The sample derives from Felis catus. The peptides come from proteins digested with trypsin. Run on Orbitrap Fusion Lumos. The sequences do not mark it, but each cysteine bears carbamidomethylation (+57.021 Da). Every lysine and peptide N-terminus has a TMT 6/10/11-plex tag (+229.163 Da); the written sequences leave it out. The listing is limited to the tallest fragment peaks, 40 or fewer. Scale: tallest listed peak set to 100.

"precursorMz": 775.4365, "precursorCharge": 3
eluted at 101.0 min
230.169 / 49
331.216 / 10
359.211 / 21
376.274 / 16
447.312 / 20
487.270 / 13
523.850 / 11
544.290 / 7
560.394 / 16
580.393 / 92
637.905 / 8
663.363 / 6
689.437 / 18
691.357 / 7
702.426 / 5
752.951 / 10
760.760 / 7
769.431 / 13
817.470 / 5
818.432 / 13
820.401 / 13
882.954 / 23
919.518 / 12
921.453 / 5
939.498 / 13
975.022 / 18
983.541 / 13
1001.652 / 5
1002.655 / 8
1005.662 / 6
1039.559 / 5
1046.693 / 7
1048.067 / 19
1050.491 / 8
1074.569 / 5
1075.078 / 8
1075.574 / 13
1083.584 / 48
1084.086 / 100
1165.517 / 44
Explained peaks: 376.27: y1, 447.31: y2, 560.39: y3, 689.44: y4, 1046.69: y5, 523.85: y5++, 580.39: y6++, 637.91: y7++, 702.43: y8++, 752.95: y9++, 817.47: y10++, 919.52: y12++, 983.54: y13++, 359.21: b1, 487.27: b2, 544.29: b3, 691.36: b4, 820.40: b5, 921.45: b6, 1050.49: b7, 1165.52: b8, 818.43: b10++, 882.95: b11++, 939.50: b12++, 975.02: b13++, 331.22: a1, 663.36: a4, 769.43: prec-H2O+++, 230.17: whole tag
Possible peptides: {"EQGFETEDIKEIAK": "99%"}
Elemental formula: C95[13C]12H173N20[15N]3O33; Error: -0.1 ppm; Intensity explained: 69%; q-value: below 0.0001; Source protein: Adenosine kinase (ADK, A0ABI8A0C3); Location: 279-292; Precursor neutral mass: 2323.288 Da